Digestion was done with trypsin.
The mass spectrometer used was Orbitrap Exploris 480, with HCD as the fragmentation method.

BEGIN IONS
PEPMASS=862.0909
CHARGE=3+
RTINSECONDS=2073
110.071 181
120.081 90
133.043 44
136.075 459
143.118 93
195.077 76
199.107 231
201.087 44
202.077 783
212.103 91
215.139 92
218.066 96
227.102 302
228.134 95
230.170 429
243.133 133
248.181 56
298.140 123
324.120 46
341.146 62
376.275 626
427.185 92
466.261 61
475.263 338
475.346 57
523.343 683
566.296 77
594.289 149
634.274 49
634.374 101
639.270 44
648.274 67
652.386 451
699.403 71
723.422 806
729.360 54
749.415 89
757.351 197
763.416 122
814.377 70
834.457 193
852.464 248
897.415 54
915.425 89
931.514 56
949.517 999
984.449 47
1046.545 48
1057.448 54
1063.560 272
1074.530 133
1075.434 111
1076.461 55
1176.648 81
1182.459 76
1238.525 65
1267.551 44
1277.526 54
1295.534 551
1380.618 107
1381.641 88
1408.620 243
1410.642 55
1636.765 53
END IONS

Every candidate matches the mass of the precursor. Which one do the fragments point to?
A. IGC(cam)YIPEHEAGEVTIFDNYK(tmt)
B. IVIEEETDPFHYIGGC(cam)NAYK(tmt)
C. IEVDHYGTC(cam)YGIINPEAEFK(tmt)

Select C (IEVDHYGTC(cam)YGIINPEAEFK(tmt)). The b and y ion matches total 1 for A, 1 for B and 18 for C.

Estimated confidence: firm, 99%
Peak assignments: {"110.071": "imm H", "120.081": "imm F", "133.043": "imm C(cam)", "136.075": "imm Y", "199.107": "internal-PE-CO", "201.087": "internal-EA", "212.103": "internal-NP", "215.139": "a2", "227.102": "internal-PE", "228.134": "internal-IN", "230.170": "cleaved tag", "243.133": "b2", "298.140": "internal-PEA", "341.146": "internal-NPE", "376.275": "y1", "427.185": "internal-PEAE", "466.261": "y6-H2O++", "475.263": "y6++", "523.343": "y2", "566.296": "a5", "594.289": "b5", "634.374": "y3-H2O", "639.270": "b11-H2O++", "648.274": "b11++", "652.386": "y3", "723.422": "y4", "729.360": "a6", "757.351": "b6", "814.377": "b7", "834.457": "y5-H2O", "852.464": "y5", "897.415": "b8-H2O", "915.425": "b8", "931.514": "y6-H2O", "949.517": "y6", "1046.545": "y7-NH3", "1057.448": "b9-H2O", "1063.560": "y7", "1176.648": "y8", "1238.525": "b10", "1277.526": "b11-H2O", "1295.534": "b11", "1380.618": "a12", "1408.620": "b12"}